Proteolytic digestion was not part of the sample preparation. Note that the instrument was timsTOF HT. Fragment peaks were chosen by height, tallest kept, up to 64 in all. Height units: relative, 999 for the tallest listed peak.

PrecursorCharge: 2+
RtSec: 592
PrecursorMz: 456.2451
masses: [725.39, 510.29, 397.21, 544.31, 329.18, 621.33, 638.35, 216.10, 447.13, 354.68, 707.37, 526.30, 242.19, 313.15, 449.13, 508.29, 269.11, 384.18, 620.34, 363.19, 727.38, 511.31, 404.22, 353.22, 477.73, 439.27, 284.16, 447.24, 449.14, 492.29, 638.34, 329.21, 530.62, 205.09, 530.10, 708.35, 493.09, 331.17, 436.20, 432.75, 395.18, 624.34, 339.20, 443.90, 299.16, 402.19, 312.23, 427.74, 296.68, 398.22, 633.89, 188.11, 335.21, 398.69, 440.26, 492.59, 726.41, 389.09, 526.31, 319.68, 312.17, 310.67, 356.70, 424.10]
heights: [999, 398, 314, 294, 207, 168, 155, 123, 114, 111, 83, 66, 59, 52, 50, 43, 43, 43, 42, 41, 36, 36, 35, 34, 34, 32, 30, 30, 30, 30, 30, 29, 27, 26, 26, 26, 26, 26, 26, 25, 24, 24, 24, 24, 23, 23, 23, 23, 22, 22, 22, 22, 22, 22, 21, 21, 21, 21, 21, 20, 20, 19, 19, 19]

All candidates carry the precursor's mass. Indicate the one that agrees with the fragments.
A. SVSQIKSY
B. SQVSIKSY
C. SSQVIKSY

Answer: A
A count of matched b and y ions gives 8 for A, 6 for B and 4 for C.

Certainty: near certain, 99%
Assignments: 269.11 = y2; 397.21 = y3; 510.29 = y4; 638.35 = y5; 319.68 = y5++; 725.39 = y6; 363.19 = y6++; 402.19 = b4; 492.29 = y4-H2O; 620.34 = y5-H2O; 621.33 = y5-NH3; 707.37 = y6-H2O; 708.35 = y6-NH3; 354.68 = y6-NH3++; 384.18 = b4-H2O; 356.70 = b7-H2O++; 447.24 = precursor-H2O++; 242.19 = IK internal; 329.18 = SQI internal